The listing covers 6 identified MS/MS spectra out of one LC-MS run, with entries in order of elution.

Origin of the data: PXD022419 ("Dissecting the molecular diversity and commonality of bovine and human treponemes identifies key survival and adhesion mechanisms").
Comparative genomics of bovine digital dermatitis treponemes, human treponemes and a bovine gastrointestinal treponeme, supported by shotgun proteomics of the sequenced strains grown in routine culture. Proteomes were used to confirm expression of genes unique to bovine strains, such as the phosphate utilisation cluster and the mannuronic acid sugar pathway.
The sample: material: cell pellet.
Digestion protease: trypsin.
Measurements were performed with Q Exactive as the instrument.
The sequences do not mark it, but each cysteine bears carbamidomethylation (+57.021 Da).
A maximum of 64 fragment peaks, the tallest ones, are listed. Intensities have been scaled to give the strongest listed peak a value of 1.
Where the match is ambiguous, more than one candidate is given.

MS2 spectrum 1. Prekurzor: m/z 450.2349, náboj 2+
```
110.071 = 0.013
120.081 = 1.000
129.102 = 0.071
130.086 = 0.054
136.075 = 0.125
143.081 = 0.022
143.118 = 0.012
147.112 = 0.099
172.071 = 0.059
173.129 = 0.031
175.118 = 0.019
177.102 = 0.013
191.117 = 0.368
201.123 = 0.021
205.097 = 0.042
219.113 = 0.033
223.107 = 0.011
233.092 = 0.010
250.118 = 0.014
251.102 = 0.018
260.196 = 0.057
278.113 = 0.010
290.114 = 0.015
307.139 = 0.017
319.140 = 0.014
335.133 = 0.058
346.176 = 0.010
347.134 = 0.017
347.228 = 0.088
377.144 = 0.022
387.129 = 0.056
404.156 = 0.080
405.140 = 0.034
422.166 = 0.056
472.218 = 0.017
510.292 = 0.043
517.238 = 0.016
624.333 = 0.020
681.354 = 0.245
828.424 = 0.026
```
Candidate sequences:
#1 AFGNYSIK | confident, 99%
Monoisotopic mass: 898.4549 Da | Precursor error: +0.4 ppm | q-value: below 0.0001 | Order taken from the database: none
Ion assignments:
ion	m/z
y1	147.112
y2	260.196
y3	347.228
y4	510.292
y5	624.333
y6	681.354
y7	828.424
b2	219.113
y1-H2O	129.102
y1-NH3	130.086
a2	191.117
internal GN	172.071
internal SI-CO	173.129
internal FG-CO	177.102
internal SI	201.123
internal FG	205.097
internal YS-CO	223.107
internal YS-H2O	233.092
internal NY-CO	250.118
internal YS	251.102
internal NY	278.113
internal FGN	319.140
internal GNY	335.133
internal GNYS	422.166
imm(F)	120.081
imm(Y)	136.075

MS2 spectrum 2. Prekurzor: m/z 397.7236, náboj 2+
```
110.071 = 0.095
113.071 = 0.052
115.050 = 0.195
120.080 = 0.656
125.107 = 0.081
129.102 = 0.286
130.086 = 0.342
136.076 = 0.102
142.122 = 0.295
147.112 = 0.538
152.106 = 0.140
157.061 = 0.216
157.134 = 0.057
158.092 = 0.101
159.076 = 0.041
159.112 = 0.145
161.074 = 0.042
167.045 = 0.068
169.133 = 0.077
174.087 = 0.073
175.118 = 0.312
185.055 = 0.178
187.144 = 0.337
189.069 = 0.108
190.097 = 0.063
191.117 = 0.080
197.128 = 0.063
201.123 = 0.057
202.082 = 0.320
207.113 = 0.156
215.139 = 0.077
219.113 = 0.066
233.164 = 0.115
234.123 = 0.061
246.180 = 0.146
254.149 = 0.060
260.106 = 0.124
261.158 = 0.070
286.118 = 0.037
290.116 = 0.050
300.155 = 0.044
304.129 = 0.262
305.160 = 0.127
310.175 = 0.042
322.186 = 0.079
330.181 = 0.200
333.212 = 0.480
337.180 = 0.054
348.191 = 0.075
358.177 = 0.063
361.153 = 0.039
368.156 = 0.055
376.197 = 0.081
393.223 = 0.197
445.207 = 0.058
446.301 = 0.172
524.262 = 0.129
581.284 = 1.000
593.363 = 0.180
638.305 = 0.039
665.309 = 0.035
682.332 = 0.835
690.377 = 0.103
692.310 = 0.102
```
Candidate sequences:
#1 SNFLSVK | confident, 99%
Monoisotopic mass: 793.4334 Da | Precursor error: -1.0 ppm | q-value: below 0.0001 | From protein: ArgE/DapE family peptidase (HMPREF9195_02074, A0AA87TE75) | Location: 2-8 | Order taken from the database: S1-N2, F3-L4
Ion assignments:
ion	m/z
y1	147.112
y2	246.180
y3	333.212
y5	593.363
b2	202.082
y1-H2O	129.102
y1-NH3	130.086
y4-NH3++	215.139
y6-NH3	690.377
b2-NH3	185.055
b4-NH3	445.207
a2	174.087
internal FLS-H2O	330.181
internal FLS	348.191
imm(F)	120.080

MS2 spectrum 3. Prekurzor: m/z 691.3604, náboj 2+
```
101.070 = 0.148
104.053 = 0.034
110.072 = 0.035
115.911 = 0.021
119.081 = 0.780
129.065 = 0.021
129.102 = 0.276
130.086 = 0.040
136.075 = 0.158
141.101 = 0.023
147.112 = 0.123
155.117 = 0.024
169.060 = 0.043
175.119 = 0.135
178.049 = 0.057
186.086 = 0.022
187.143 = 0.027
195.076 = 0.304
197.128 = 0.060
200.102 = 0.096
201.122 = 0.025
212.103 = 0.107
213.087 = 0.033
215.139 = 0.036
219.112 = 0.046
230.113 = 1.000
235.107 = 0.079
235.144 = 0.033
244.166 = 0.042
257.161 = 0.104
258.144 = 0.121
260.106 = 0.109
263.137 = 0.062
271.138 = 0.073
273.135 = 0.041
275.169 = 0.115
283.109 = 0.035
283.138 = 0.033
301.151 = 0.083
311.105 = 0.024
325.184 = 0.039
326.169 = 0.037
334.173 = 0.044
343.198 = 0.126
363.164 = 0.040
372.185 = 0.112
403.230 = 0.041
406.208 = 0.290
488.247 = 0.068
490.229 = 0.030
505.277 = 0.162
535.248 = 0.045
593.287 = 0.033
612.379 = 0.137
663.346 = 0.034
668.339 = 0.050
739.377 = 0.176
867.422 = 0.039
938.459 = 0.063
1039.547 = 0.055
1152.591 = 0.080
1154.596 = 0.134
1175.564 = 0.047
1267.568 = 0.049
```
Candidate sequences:
#1 TQLTAQAYVMQK | confident, 99%
Monoisotopic mass: 1380.7071 Da | Precursor error: -0.6 ppm | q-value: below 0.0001 | From protein: PpiC domain-containing protein (HMPREF9195_00652, A0AA87NS34) | Location: 147-158 | Order taken from the database: T1-Q2
Ion assignments:
ion	m/z
y1	147.112
y2	275.169
y3	406.208
y4	505.277
y5	668.339
y6	739.377
y7	867.422
y8	938.459
y10	1152.591
b2	230.113
b3	343.198
y1-H2O	129.102
y1-NH3	130.086
y2-H2O	257.161
y2-NH3	258.144
y4-NH3	488.247
b2-H2O	212.103
b2-NH3	213.087
b3-H2O	325.184
b3-NH3	326.169
internal LT-CO	187.143
internal LT-H2O	197.128
internal AQ	200.102
internal LT	215.139
internal AY	235.107
internal YV-CO	235.144
internal MQ	260.106
internal YV	263.137
internal AQA	271.138
internal TAQ-H2O	283.138
internal TAQ	301.151
internal AYV	334.173
internal QAY	363.164
internal TAQA	372.185
imm(Q)	101.070
imm(M)	104.053
imm(Y)	136.075

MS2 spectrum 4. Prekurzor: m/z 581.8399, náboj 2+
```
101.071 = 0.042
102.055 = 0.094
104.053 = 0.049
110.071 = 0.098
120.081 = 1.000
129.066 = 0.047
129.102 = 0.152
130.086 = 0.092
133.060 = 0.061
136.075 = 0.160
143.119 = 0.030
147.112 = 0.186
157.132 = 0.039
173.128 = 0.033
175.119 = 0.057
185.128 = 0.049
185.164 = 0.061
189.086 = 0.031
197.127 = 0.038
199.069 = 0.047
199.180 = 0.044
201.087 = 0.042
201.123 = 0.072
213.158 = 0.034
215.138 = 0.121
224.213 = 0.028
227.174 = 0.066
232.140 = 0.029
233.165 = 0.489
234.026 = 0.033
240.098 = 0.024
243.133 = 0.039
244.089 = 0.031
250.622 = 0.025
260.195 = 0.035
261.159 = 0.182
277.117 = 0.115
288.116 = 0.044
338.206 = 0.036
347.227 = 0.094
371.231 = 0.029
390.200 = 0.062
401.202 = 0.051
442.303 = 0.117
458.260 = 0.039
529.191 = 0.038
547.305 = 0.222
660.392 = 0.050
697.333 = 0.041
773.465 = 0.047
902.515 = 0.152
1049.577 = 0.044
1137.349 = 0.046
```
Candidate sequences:
#1 IFELLAESIK | confident, 99%
Monoisotopic mass: 1161.6645 Da | Precursor error: +0.6 ppm | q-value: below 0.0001 | From protein: Flagellar biosynthesis protein FlhF (HMPREF9195_01576, A0AA87TEK9) | Location: 208-217 | Order taken from the database: A6-E7
Ion assignments:
ion	m/z
y1	147.112
y2	260.195
y3	347.227
y5	547.305
y6	660.392
y7	773.465
y8	902.515
y9	1049.577
b2	261.159
b3	390.200
y1-H2O	129.102
y1-NH3	130.086
y4-H2O	458.260
a2	233.165
internal LA-CO	157.132
internal SI-CO	173.128
internal LA	185.128
internal LL-CO	199.180
internal AE	201.087
internal SI	201.123
internal EL-CO	215.138
internal LL	227.174
internal EL	243.133
internal FE	277.117
internal AES	288.116
internal LAES	401.202
imm(E)	102.055
imm(F)	120.081

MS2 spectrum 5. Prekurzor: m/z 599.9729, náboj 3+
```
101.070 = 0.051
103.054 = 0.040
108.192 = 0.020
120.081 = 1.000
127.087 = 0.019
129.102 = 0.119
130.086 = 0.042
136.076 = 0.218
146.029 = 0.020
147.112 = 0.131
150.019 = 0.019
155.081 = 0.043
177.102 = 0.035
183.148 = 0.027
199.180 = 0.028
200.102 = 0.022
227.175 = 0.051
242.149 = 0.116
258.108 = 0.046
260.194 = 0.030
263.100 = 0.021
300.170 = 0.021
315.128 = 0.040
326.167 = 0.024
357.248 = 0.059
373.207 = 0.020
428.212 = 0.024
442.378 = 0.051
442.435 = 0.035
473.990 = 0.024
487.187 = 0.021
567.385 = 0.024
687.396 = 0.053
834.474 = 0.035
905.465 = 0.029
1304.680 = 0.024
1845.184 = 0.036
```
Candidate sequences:
#1 IQEEYPGFFDAQLLK | probable, 90%
Monoisotopic mass: 1796.8985 Da | Precursor error: -0.9 ppm | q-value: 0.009 | From protein: HD domain-containing protein (HMPREF9195_01447, A0AA87TES1) | Location: 143-157 | Order taken from the database: I1-Q2, E3-F8, D10-L13
Ion assignments:
ion	m/z
y1	147.112
y2	260.194
y6	687.396
y7	834.474
b2	242.149
y1-H2O	129.102
y1-NH3	130.086
internal PG-CO	127.087
internal PG	155.081
internal LL-CO	199.180
internal AQ	200.102
internal LL	227.175
internal QE	258.108
internal FD	263.100
internal DAQ	315.128
internal DAQL	428.212
imm(Q)	101.070
imm(F)	120.081
imm(Y)	136.076

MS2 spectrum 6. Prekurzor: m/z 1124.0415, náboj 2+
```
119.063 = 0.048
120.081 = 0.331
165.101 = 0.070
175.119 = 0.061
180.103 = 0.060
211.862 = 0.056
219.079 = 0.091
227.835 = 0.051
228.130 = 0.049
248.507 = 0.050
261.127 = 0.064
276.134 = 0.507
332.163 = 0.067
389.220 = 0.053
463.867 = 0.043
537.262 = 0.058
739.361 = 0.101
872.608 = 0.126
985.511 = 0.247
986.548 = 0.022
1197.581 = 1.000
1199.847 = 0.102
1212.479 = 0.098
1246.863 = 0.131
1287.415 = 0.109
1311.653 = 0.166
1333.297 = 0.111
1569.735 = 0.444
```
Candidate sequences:
#1 FQIM[+15.9949]AASGDIPDVFTTYAGAR | probable, 90%
Monoisotopic mass: 2246.0678 Da | Precursor error: +0.3 ppm | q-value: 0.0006 | From protein: Multiple sugar transport system substrate-binding protein (HMPREF9195_01391, A0AA87NRL8) | Location: 83-103 | Order taken from the database: F1-Q2, M4-A6, S7-I10, P11-D12, V13-F14, T15-A20
Ion assignments:
ion	m/z
y1	175.119
y7	739.361
y9	985.511
y11	1197.581
y15	1569.735
b2	276.134
b3	389.220
internal M[+15.9949]A	219.079
internal IM[+15.9949]	261.127
internal IM[+15.9949]A	332.163
imm(F)	120.081